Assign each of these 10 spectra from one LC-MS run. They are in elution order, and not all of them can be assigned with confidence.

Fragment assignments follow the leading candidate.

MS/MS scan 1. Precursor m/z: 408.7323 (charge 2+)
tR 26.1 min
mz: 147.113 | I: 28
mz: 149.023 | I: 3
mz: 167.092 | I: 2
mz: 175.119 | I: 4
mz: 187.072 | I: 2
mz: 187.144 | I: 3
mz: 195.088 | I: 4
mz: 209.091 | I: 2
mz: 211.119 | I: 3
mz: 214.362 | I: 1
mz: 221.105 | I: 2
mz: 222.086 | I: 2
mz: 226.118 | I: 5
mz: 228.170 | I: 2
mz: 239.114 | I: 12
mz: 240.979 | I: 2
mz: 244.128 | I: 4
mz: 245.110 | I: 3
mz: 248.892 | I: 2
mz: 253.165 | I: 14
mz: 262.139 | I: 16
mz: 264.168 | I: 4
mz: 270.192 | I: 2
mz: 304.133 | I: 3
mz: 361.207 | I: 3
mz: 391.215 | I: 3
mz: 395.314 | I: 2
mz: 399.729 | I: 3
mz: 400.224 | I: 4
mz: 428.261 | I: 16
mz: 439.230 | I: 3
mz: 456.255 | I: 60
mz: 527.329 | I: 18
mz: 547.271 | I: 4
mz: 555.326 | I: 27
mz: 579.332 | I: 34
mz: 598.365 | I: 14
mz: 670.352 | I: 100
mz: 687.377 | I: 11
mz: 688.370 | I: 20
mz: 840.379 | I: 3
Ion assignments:
147.113	y1 +K
262.139	y2 +D
361.207	y3 +V
547.271	y5 +GE
270.192	b2 +LR
456.255	b4 +GE
555.326	b5 +V
670.352	b6 +D
244.128	y2-H2O
245.110	y2-NH3
253.165	b2-NH3
439.230	b4-NH3
428.261	a4
527.329	a5
399.729	p-H2O++
187.072	internal-GE
Ranked matches:
  LRGEVDK (possible)

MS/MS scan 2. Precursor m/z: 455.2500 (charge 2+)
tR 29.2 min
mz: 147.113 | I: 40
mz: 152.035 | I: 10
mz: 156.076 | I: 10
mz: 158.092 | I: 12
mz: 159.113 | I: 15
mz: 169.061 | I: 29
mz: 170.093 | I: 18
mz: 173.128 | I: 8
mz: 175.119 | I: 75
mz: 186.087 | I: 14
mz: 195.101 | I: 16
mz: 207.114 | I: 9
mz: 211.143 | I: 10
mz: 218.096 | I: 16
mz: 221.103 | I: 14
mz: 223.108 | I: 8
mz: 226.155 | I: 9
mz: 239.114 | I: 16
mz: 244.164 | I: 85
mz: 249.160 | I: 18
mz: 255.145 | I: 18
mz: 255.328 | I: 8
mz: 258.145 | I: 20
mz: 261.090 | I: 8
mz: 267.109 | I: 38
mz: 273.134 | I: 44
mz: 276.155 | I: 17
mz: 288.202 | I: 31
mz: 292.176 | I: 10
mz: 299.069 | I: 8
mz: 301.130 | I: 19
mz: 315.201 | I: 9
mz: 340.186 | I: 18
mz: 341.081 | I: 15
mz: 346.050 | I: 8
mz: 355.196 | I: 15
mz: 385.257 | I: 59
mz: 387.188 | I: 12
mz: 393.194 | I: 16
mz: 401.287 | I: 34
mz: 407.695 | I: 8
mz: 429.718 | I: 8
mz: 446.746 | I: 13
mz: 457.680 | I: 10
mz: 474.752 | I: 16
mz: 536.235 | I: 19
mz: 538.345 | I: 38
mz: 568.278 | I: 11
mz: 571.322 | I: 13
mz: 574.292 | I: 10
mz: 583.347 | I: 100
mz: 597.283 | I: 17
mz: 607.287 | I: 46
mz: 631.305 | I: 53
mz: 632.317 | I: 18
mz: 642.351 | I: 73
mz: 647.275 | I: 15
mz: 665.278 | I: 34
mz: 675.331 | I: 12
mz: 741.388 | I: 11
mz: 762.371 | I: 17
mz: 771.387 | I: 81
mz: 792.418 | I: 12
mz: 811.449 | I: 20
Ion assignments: nothing assigned
Ranked matches: unknown

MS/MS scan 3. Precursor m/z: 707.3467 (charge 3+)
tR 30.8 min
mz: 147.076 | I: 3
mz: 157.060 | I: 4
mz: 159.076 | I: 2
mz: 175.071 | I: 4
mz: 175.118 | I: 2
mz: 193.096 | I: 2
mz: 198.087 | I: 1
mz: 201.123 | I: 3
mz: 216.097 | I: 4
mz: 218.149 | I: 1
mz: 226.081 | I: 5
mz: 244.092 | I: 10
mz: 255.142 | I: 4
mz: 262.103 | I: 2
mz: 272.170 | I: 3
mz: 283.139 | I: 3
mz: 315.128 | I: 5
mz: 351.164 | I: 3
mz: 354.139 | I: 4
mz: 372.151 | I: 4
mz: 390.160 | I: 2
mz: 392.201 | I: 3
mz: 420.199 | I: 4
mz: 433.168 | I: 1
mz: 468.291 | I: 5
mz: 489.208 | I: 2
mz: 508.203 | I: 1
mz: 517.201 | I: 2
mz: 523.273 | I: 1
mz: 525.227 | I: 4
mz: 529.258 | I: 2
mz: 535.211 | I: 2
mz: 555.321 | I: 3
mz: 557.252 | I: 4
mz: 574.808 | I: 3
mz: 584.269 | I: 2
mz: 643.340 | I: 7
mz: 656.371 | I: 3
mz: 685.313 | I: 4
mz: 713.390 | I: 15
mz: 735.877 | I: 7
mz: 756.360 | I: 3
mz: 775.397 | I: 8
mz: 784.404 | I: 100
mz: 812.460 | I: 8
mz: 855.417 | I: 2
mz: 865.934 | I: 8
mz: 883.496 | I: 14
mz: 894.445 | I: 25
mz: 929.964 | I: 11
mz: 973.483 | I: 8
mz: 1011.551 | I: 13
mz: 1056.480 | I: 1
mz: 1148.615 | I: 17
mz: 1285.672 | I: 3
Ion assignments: nothing assigned
Ranked matches: unknown

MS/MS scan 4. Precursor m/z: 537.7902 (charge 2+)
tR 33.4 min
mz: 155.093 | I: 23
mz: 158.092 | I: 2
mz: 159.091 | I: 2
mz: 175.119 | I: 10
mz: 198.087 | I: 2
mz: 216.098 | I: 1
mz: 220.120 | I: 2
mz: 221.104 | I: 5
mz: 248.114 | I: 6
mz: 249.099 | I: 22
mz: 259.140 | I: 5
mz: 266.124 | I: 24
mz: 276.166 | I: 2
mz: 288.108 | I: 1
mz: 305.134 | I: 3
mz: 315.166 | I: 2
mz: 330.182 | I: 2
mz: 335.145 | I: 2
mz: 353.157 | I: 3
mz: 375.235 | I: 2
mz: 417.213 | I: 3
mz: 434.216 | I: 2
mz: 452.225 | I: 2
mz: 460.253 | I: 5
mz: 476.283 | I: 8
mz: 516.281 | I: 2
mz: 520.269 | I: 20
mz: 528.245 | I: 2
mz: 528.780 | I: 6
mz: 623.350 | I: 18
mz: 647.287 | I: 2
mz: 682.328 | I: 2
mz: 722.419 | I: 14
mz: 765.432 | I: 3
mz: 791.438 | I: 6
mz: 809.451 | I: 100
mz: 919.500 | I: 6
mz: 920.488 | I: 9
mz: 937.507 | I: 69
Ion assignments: nothing assigned
Ranked matches: unidentified

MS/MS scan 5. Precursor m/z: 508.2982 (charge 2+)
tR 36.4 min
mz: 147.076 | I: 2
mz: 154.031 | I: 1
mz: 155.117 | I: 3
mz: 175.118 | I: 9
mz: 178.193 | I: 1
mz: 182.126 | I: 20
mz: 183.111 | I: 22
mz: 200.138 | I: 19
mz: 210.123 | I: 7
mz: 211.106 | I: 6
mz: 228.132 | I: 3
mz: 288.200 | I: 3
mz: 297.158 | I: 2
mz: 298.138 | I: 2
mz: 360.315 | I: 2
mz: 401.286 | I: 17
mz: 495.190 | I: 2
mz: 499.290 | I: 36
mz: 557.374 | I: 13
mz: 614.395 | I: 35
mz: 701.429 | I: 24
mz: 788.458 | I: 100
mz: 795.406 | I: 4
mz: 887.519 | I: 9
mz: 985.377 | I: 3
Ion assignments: nothing assigned
Ranked matches: none found

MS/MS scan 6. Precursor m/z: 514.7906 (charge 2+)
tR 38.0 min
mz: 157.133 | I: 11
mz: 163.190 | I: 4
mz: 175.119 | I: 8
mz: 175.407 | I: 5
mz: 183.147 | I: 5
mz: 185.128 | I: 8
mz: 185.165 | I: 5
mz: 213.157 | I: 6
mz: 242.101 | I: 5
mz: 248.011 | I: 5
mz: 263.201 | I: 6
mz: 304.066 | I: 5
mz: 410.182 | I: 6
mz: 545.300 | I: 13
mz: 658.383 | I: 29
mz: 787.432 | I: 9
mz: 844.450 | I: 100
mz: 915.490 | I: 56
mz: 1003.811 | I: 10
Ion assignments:
175.119	y1 +R
545.300	y4 +QEL
658.383	y5 +L
915.490	y7 +EQ
Ranked matches:
  LEQLQELR (probable)
Molecular formula: C44H77N13O15 | Intensity explained: 35% | Bond coverage: 4 of 7

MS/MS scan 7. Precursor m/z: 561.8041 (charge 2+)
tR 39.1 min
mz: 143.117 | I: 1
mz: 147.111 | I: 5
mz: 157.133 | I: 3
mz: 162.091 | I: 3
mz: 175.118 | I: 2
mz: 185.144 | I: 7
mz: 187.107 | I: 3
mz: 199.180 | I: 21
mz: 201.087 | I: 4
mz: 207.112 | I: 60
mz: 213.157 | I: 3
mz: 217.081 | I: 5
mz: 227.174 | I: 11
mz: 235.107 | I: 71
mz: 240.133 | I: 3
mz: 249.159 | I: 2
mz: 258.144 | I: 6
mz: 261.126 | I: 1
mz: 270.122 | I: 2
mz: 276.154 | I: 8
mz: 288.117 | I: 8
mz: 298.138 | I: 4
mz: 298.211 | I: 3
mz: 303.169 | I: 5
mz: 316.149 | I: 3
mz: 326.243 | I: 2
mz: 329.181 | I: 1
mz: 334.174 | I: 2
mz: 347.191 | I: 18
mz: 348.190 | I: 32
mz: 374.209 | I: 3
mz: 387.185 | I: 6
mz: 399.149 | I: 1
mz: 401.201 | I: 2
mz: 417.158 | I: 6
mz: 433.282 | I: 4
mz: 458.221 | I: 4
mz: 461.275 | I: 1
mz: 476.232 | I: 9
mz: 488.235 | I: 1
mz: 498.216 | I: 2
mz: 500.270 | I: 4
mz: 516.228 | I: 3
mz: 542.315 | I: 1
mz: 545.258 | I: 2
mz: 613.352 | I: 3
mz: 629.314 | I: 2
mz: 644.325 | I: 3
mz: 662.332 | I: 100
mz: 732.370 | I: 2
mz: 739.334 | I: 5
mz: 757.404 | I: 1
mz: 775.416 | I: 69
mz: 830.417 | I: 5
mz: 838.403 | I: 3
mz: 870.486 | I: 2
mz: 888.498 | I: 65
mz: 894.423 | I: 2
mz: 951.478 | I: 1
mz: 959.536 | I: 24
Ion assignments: nothing assigned
Ranked matches: unidentified

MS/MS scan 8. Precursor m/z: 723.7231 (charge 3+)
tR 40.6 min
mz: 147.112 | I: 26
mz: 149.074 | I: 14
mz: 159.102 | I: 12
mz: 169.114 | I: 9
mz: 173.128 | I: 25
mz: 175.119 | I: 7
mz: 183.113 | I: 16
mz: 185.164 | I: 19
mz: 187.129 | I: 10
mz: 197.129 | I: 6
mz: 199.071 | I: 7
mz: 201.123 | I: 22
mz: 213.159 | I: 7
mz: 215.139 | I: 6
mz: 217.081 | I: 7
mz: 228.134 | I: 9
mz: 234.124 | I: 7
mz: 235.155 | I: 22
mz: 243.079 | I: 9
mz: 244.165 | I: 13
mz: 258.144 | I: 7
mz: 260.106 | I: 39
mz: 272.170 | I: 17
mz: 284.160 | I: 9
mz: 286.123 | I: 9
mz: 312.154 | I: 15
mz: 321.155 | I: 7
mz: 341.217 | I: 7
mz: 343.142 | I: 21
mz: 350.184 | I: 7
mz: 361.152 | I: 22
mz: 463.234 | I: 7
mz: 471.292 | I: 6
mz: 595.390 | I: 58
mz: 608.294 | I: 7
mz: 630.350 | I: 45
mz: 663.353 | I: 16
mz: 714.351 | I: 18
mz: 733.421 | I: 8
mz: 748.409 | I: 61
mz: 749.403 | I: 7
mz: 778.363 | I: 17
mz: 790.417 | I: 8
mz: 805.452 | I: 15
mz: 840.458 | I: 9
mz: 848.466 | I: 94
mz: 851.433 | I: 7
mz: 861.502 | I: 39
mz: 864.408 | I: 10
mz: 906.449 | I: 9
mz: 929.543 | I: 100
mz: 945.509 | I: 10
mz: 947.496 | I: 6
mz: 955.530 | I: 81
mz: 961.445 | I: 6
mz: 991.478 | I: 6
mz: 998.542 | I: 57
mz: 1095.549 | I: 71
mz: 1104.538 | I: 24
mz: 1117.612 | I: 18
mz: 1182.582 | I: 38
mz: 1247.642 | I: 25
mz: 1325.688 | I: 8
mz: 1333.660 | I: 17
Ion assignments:
175.119	y1 +R
272.170	y2 +P
595.390	y5 +PIL
861.502	y7 +HE
998.542	y8 +H
1325.688	y11 +NNV
663.353	y11++
748.409	y13++ +GI
848.466	y15++ +SI
955.530	y17++ +TI
260.106	b2 +MQ
361.152	b3 +T
243.079	b2-NH3
343.142	b3-H2O
714.351	b7-NH3
173.128	internal-IS-CO
183.113	internal-IS-H2O
197.129	internal-TI-H2O
201.123	internal-IS
215.139	internal-TI
228.134	internal-IN
258.144	internal-SIG
Ranked matches:
  MQTISIGINNVHHEPILPR (confident)
Molecular formula: C95H157N29O27S | Intensity explained: 48% | Bond coverage: 10 of 18

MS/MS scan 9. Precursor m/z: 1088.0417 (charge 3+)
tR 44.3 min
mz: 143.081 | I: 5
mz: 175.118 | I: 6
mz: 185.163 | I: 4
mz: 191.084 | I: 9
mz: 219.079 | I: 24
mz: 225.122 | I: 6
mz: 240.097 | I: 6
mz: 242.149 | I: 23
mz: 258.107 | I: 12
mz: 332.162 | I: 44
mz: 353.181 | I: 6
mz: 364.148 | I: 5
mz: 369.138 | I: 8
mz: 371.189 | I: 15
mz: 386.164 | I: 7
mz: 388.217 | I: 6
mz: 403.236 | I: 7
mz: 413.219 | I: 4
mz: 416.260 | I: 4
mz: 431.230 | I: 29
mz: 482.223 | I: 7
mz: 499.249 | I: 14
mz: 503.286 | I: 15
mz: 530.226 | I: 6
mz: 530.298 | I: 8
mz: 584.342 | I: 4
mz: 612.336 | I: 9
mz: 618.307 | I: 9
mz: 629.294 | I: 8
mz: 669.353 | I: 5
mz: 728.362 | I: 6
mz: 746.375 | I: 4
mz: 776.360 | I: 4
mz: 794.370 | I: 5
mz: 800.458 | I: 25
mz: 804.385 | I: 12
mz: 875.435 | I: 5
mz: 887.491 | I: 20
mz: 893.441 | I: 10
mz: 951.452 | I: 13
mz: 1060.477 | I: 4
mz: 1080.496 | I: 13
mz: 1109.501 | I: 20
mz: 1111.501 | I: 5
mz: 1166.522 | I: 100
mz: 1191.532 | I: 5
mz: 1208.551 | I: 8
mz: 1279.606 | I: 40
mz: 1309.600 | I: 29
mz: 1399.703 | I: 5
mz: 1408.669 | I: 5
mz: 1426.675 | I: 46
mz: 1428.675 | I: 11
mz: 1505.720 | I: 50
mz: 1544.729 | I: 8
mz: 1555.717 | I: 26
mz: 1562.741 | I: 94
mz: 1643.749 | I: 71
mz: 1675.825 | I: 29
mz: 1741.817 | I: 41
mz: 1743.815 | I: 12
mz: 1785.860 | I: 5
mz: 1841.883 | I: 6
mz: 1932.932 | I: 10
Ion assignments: nothing assigned
Ranked matches: not identified

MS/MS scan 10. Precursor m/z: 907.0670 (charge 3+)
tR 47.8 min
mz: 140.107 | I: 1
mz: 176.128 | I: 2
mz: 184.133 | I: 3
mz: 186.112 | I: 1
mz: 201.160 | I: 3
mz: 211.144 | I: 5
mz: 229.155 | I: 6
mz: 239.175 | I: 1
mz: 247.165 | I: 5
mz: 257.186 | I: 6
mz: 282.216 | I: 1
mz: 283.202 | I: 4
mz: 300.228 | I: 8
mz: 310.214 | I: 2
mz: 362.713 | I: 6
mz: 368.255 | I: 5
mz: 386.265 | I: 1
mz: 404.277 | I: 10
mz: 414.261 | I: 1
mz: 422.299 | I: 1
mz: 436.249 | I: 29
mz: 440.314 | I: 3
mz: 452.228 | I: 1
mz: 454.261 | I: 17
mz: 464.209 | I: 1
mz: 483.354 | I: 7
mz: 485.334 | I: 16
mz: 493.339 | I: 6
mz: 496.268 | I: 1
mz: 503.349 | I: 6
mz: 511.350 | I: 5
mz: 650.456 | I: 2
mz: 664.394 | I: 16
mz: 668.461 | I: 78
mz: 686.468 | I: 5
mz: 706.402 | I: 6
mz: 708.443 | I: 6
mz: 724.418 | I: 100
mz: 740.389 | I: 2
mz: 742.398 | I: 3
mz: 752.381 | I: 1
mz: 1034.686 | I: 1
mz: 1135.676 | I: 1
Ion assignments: nothing assigned
Ranked matches: not identified

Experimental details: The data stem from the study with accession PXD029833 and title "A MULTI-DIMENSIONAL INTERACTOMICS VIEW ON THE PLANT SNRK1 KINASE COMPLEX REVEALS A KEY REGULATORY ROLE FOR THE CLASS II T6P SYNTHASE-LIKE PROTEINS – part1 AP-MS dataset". The sample derives from Arabidopsis thaliana. The study maps the protein interaction landscape of the plant SnRK1 kinase complex in Arabidopsis. This part holds affinity purification–mass spectrometry runs of GSrhino-tagged SnRK1 subunits and interactors, expressed in cell cultures or seedlings, with some experiments using DSP cross-linking or digitonin. Proteolysis was carried out with trypsin.